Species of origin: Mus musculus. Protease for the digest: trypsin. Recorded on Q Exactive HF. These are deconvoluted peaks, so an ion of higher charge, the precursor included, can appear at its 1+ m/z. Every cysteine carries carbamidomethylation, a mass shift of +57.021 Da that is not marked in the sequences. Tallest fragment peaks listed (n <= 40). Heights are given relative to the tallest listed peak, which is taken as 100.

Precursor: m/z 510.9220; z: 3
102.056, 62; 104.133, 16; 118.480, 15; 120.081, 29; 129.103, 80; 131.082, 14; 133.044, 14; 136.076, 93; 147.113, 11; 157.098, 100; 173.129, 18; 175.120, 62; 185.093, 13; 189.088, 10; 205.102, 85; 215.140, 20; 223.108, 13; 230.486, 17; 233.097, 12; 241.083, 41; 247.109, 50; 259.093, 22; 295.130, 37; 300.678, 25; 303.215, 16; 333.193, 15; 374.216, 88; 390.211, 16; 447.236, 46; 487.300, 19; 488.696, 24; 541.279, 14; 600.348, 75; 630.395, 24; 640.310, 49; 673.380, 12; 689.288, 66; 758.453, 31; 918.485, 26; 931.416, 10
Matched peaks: [(175.12, "y1"), (333.19, "y3"), (390.21, "y4"), (600.35, "y6"), (300.68, "y6^2"), (689.29, "b6"), (931.42, "b8"), (133.04, "a1"), (102.06, "immonium E")]
Possible sequences:
1. CRSPGMLEPLGSAR - 90%
PTMs: only the fixed ones
Error: -0.1 ppm
Intensity explained: 25%
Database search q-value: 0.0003